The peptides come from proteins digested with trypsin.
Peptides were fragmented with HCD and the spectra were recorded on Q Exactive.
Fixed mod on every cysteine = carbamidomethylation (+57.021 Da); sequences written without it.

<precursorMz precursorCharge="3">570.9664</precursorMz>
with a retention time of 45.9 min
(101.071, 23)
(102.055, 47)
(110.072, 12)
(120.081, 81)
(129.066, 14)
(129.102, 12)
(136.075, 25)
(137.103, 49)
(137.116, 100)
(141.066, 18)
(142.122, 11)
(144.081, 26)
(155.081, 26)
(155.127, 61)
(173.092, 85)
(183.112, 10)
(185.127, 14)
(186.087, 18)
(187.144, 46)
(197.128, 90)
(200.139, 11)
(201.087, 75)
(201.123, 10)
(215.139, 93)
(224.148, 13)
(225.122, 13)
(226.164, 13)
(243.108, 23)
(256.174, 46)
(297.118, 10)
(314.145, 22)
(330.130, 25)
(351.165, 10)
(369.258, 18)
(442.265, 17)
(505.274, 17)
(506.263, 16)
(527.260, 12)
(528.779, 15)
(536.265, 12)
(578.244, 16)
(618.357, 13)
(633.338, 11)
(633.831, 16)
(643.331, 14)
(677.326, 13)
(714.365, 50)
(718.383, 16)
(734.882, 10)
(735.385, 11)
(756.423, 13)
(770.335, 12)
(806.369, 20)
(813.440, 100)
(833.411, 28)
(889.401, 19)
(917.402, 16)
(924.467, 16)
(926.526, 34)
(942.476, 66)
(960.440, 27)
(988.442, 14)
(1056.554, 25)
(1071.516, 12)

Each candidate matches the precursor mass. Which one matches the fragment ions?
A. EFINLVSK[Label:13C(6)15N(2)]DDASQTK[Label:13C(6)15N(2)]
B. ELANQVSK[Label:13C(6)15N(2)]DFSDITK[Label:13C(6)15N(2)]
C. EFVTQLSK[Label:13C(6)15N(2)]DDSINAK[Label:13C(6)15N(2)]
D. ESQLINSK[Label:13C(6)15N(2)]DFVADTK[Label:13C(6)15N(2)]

Answer: B, ELANQVSK[Label:13C(6)15N(2)]DFSDITK[Label:13C(6)15N(2)]. Matching b and y ions: 2 for A, 8 for B, 5 for C and 2 for D.

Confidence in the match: almost certain
Fragment assignments: 101.071 imm(Q), 102.055 a1, 120.081 imm(F), 137.116 y1-H2O, 155.127 y1, 215.139 a2, 225.122 b2-H2O, 256.174 y2, 314.145 int(ANQ), 369.258 y3, 528.779 y9^2+, 633.338 y11-H2O^2+, 633.831 y11-NH3^2+, 718.383 y6, 734.882 y13^2+, 735.385 y13^2+ 13C, 833.411 y7, 1056.554 y9